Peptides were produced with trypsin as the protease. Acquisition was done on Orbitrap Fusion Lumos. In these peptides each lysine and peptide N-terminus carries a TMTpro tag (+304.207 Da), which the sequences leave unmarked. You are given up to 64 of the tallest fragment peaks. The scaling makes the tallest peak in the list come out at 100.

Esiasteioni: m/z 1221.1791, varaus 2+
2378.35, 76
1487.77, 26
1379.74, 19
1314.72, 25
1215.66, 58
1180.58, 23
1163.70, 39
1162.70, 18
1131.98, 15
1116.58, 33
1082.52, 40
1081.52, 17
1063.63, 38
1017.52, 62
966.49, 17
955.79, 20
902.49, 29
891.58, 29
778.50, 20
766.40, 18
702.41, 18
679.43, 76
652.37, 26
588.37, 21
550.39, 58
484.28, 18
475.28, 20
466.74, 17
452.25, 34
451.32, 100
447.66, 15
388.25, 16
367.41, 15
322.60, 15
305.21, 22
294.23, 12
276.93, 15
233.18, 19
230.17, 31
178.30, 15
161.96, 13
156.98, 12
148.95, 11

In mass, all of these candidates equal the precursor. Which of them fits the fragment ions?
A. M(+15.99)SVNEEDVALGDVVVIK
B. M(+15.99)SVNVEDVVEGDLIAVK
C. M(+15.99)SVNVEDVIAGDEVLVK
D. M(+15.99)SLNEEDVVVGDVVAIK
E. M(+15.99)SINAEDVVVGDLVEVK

Candidate E. Ion types: b and y; matched: 3 for A, 4 for B, 6 for C, 4 for D and 13 for E.

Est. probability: 0.99
Fragment assignments: 451.32 is y(1)+ | 679.43 is y(3)+ | 1017.52 is b(7)-CH4SO+ | 550.39 is y(2)+ | 1215.66 is b(9)-CH4SO+ | 1063.63 is y(7)+ | 452.25 is b(1)+ | 1116.58 is b(8)-CH4SO+ | 891.58 is y(5)+ | 902.49 is b(6)-CH4SO+ | 652.37 is b(3)+ | 1314.72 is b(10)-CH4SO+ | 1180.58 is b(8)+ | 305.21 is intact tag | 588.37 is b(3)-CH4SO+ | 475.28 is b(2)-CH4SO+ | 778.50 is y(4)+ | 766.40 is b(4)+ | 702.41 is b(4)-CH4SO+ | 1162.70 is y(8)+ | 966.49 is b(6)+ | 1081.52 is b(7)+